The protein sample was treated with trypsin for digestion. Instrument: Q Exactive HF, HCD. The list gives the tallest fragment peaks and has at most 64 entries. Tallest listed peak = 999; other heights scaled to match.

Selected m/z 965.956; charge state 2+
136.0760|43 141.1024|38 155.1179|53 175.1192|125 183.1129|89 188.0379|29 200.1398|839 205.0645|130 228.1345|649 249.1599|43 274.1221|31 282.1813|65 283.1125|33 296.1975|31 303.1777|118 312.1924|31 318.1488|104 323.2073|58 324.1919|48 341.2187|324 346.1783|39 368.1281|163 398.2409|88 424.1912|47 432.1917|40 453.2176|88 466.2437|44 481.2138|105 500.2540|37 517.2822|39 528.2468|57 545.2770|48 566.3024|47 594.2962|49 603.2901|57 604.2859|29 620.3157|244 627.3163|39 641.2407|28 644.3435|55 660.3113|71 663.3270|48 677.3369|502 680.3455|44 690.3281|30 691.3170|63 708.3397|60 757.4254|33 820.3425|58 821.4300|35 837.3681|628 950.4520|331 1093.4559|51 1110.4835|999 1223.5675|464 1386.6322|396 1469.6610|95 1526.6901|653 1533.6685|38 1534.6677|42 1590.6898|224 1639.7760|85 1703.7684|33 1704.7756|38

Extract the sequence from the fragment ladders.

The neutral mass of the precursor (m/z 965.956, 2+) is 1929.897 Da.

Stepping through the y ions from the C-terminus, beginning from water plus a proton (19.018):
y1 175.1192: +156.1014 = R
y2 303.1777: +128.0585 = Q
y3 466.2437: +163.0660 = Y
y5 620.3157: +154.0720 = tentatively G + P, order unknown
y6 677.3369: +57.0212 = G
y7 837.3681: +160.0312 = C(+57.02)
y8 950.4520: +113.0839 = L/I
y9 1110.4835: +160.0315 = C(+57.02)
y10 1223.5675: +113.0840 = L/I
y11 1386.6322: +163.0647 = Y
y12 1533.6685: +147.0363 = M(+15.99)
y13 1590.6898: +57.0213 = G
y14 1703.7684: +113.0786 = L/I
Between the last y ion and the whole peptide (MH+): 227.14 = tentatively A + R, or L/I + N, or Q + V, order unknown

b series | from N-terminus | start H+ (1.007):
b2 228.1345: +227.1272 = tentatively A + R, or L/I + N, or Q + V, order unknown
b3 341.2187: +113.0842 = L/I
b4 398.2409: +57.0222 = G
b5 545.2770: +147.0361 = M(+15.99)
b6 708.3397: +163.0627 = Y
b7 821.4300: +113.0903 = L/I

Result: <gap 227.1272>LGM(+15.99)YLC(+57.02)LC(+57.02)G<gap 154.0720>YQR, incomplete where a mass is shown. Leu and Ile weigh the same, so both are written L.

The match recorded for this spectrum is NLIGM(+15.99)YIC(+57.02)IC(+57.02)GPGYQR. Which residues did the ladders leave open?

The gap of 227.1272 is NL, calculated 227.127.
The gap of 154.0720 is PG, calculated 154.074.
The peptide's calculated mass is 1929.890 Da.

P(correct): 99%
Fragment assignments: 136.0760 -> Imm-Y, 175.1192 -> y1, 200.1398 -> a2, 205.0645 -> internal GM(+15.99), 228.1345 -> b2, 274.1221 -> internal IC(+57.02), 303.1777 -> y2, 318.1488 -> internal IGM(+15.99), 323.2073 -> b3-H2O, 324.1919 -> b3-NH3, 341.2187 -> b3, 368.1281 -> internal GM(+15.99)Y, 398.2409 -> b4, 424.1912 -> internal M(+15.99)YI, 466.2437 -> y3, 481.2138 -> internal IGM(+15.99)Y, 517.2822 -> a5, 528.2468 -> b5-NH3, 545.2770 -> b5, 603.2901 -> y5-NH3, 620.3157 -> y5, 644.3435 -> b6-CH4SO, 660.3113 -> y6-NH3, 677.3369 -> y6, 680.3455 -> a6, 690.3281 -> b6-H2O, 691.3170 -> b6-NH3, 708.3397 -> b6, 757.4254 -> b7-CH4SO, 820.3425 -> y7-NH3, 821.4300 -> b7, 837.3681 -> y7, 950.4520 -> y8, 1093.4559 -> y9-NH3, 1110.4835 -> y9, 1223.5675 -> y10, 1386.6322 -> y11, 1469.6610 -> y12-CH4SO, 1526.6901 -> y13-CH4SO, 1533.6685 -> y12, 1534.6677 -> y12 13C, 1590.6898 -> y13, 1639.7760 -> y14-CH4SO, 1703.7684 -> y14, 1704.7756 -> y14 13C